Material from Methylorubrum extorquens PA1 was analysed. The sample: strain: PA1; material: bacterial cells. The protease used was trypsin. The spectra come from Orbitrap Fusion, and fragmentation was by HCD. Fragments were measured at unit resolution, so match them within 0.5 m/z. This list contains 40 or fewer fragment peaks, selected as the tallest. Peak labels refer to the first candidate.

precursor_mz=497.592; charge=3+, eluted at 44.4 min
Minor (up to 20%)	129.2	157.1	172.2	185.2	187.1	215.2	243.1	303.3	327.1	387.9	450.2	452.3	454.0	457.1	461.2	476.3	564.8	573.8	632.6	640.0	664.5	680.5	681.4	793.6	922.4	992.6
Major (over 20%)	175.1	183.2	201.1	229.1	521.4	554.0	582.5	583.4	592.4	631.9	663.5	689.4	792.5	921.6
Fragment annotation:
175.1: y1 +R
303.3: y2 +K
592.4: y5 +AAF
663.5: y6 +A
792.5: y7 +E
921.6: y8 +E
461.2: y8++
992.6: y9 +A
554.0: y10++ +N
582.5: y11++ +G
631.9: y12++ +V
689.4: y13++ +D
229.1: b2 +LD
157.1: y1-H2O
452.3: y8-H2O++
680.5: y13-H2O++
201.1: a2
450.2: y3 or b9++
521.4: y4 or b11++
664.5: y6 isotope
793.6: y7 isotope
922.4: y8 isotope
Best match: LDVGNAEEAAAFKR (prob. 0.99)
Mods: none
Formula: C64H103N19O22
Calculated mass: 1489.7525 Da
Explained intensity: 73%
Bonds covered: 11 of 13
Organism: Methylorubrum extorquens
Precursor neutral mass: 1489.754 Da
Residues whose order the peaks leave open: A10-F12